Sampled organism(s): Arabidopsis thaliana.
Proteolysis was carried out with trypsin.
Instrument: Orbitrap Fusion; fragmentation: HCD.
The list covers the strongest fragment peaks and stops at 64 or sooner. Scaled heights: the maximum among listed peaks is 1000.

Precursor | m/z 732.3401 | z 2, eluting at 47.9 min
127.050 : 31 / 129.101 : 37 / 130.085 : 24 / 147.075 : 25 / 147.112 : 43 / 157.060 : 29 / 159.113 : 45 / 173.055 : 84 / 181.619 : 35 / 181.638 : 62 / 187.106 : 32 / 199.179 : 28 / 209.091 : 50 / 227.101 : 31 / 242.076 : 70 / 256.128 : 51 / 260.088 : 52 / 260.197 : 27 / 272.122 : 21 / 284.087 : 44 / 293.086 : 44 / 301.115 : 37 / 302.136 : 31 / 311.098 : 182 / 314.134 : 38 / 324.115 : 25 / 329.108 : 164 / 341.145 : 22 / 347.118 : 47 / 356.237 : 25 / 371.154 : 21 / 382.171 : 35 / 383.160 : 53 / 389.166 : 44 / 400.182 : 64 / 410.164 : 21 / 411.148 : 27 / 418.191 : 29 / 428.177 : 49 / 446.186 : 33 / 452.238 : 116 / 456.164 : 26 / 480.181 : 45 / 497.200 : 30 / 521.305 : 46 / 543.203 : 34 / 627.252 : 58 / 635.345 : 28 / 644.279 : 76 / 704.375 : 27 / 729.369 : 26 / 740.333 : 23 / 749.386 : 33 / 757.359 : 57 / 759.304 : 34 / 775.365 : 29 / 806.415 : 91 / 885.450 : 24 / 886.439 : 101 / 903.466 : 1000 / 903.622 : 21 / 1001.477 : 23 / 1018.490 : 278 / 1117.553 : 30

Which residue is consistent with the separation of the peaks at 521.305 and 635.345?
A residue mass of 114.043, that of asparagine (N), matches the observed gap of 114.040.

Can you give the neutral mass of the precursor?
(m/z − 1.00728) × 2 = 1462.666 Da.

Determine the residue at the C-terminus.
It is lysine (K).

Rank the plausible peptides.
GDSSVDPGNNNFIK (prob. 0.99)

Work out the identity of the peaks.
129.101: y1-H2O+
130.085: y1-NH3+
147.112: y1+
159.113: internal SV-CO
173.055: b2+
187.106: internal SV
242.076: b3-H2O+
260.088: b3+
260.197: y2+
302.136: internal SVD
329.108: b4-H2O+
347.118: b4+
389.166: internal DSSV
418.191: a5+
428.177: b5-H2O+
446.186: b5+
452.238: y8++
521.305: y4+
543.203: b6-H2O+
635.345: y5+
644.279: internal PGNNNF
749.386: y6+
806.415: y7+
886.439: y8-NH3+
903.466: y8+
1001.477: y9-NH3+
1018.490: y9+
1117.553: y10+

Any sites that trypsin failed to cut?
Zero missed sites.